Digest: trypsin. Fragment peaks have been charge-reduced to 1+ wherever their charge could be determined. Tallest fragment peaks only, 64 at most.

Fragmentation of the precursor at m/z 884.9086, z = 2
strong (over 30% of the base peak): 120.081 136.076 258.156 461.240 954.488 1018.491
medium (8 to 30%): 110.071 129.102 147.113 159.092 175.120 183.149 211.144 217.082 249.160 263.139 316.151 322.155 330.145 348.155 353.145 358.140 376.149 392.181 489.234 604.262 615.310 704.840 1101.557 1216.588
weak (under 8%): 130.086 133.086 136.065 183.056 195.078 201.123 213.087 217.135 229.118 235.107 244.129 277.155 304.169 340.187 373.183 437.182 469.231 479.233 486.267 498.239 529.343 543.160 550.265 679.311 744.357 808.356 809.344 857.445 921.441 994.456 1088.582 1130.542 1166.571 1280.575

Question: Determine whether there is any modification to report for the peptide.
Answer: Yes, this peptide has cyclisation to pyroglutamate on the N-terminus and oxidation on M13.

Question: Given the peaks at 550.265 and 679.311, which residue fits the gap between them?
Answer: That is a gap of 129.046, so it matches glutamate (E) (residue mass 129.043).

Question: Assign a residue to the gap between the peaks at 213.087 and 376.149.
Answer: The gap equals 163.062 and corresponds to tyrosine (Y), which has a residue mass of 163.063.

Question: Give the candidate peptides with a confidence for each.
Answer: (pyro)-QTYIDFPLEELDM(ox)R [0.99]

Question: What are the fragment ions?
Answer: imm. F (120.081); imm. Y (136.076); y1+ (175.120); b2-H2O+ (195.078); b2+ (213.087); y2-CH4SO+ (258.156); y2+ (322.155); int(PLE) (340.187); a3+ (348.155); b3-H2O+ (358.140); y3-CH4SO+ (373.183); b3+ (376.149); int(YID) (392.181); y3+ (437.182); a4+ (461.240); int(PLEE) (469.231); y4-CH4SO+ (486.267); b4+ (489.234); y4+ (550.265); b5+ (604.262); y5-CH4SO+ (615.310); y5+ (679.311); y6-CH4SO+ (744.357); y6+ (808.356); y7+ (921.441); y8-CH4SO+ (954.488); y8+ (1018.491); y9-CH4SO+ (1101.557); y10-CH4SO+ (1216.588); y10+ (1280.575)

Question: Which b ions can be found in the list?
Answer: b2, b3, b4 and b5.

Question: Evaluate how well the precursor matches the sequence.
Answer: Using the theoretical m/z of 884.9086, one obtains an error of +0.1 ppm.